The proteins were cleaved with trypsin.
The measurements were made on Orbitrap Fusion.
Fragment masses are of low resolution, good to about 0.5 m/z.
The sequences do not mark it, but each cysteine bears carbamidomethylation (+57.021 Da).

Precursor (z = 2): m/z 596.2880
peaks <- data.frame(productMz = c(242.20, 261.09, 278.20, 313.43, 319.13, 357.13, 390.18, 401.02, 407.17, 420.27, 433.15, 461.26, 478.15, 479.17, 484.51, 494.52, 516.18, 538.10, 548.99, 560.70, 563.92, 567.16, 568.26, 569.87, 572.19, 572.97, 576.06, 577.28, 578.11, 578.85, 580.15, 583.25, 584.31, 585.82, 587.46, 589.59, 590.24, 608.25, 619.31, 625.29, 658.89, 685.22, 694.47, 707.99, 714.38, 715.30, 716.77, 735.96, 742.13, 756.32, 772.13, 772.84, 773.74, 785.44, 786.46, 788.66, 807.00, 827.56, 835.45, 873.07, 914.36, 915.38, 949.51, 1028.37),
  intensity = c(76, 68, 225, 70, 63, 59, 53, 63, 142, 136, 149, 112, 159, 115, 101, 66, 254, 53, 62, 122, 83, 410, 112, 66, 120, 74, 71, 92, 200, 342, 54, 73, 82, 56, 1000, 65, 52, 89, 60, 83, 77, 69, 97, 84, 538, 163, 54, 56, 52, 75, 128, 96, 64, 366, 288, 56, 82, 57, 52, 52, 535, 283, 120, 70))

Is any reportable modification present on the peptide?
No, none.

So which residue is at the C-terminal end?
Lysine, symbol K.

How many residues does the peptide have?
Residue count: 10.

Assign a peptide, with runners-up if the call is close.
* YNEAFFTTAK, secure, 99%

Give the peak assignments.
b2-NH3	261.09
b2	278.20
y3	319.13
b3-NH3	390.18
b3	407.17
y4	420.27
b4-NH3	461.26
b4	478.15
y5	567.16
y5 M+1	568.26
prec-H2O²⁺	587.46
b5-NH3	608.25
b5	625.29
y6	714.38
y6 M+1	715.30
y7	785.44
y8	914.36
y8 M+1	915.38